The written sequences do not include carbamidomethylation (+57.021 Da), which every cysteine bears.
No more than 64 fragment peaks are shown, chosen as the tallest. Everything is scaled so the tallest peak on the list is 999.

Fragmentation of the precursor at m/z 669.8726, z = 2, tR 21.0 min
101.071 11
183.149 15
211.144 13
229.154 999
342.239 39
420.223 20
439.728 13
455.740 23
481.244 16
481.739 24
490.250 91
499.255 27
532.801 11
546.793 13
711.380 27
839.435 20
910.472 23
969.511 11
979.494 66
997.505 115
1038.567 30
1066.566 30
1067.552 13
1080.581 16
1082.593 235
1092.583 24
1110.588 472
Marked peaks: imm(Q) (101.071); y2-18 (211.144); y2 (229.154); y3 (342.239); b7^2+ (420.223); b8^2+ (455.740); b9-18^2+ (490.250); b9^2+ (499.255); b10-18^2+ (546.793); b6 (711.380); b7 (839.435); b8 (910.472); a9 (969.511); b9-18 (979.494); b9 (997.505); a10 (1082.593); b10-18 (1092.583); b10 (1110.588)
Assignment: TPDRLQQASLPL
ID confidence: strong, 90%
Molecular formula: C58H99N17O19
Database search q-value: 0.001
Organism: Bos taurus
Measured neutral mass: 1337.731 Da
Peptide ends: one end was not made by the enzyme

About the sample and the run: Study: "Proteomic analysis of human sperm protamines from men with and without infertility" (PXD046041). Biological source: Homo sapiens. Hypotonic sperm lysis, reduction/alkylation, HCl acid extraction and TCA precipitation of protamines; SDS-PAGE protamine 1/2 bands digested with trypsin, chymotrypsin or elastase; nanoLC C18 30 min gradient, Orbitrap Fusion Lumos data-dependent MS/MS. Sample details: material: sperm; extract: acid-extracted protamines, gel bands of protamine 1 and 2. The enzyme used for digestion was chymotrypsin. What were the spectra measured on? Orbitrap Fusion Lumos.